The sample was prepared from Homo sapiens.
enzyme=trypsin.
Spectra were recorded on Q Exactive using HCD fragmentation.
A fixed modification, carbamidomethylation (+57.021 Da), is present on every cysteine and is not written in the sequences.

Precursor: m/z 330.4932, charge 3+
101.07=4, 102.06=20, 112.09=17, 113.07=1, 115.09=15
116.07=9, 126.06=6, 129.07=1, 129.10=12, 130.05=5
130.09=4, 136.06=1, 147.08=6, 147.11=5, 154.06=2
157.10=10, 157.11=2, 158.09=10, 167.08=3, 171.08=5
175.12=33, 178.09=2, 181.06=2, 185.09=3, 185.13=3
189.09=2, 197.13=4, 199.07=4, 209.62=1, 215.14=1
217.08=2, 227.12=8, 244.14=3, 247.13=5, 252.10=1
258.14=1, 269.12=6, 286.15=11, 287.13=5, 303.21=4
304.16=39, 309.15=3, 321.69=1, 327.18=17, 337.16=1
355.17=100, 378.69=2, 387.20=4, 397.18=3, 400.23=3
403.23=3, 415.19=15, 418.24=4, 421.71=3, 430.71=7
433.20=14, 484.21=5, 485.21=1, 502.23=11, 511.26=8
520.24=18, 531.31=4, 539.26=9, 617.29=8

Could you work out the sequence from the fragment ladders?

Neutral mass 988.458 Da (precursor m/z 330.4932, 3+).

y series from the C-terminal end, starting value H2O + H+ (19.018):
y1 175.12: +156.10 = R
y2 304.16: +129.04 = E
y3 433.20: +129.04 = E
y4 520.24: +87.04 = S
y5 617.29: +97.05 = P
Step from the last y ion to MH+: 372.18 = maybe W + W

Combined: [gap 372.18]PSEER. These steps give only the mass of each gap.

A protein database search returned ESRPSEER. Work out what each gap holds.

ESR accounts for the 372.18 gap (calc. 372.176).
Calculated mass 988.457 Da; observed 988.458 Da.

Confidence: 0.99
Peak labels:
355.17  b3-H2O
304.16  y2
175.12  y1
102.06  a1
520.24  y4
112.09  imm. R-NH3
415.19  y3-H2O
433.20  y3
286.15  y2-H2O
502.23  y4-H2O
157.10  internal PS-CO
158.09  y1-NH3
539.26  b5-H2O
617.29  y5
430.71  y7 2+
287.13  y2-NH3
387.20  y6 2+
199.07  b2-H2O
309.15  y5 2+
244.14  internal SR
167.08  internal PS-H2O
421.71  y7-H2O 2+
185.09  internal PS
217.08  b2
189.09  a2
178.09  b3-H2O 2+
157.11  y1-H2O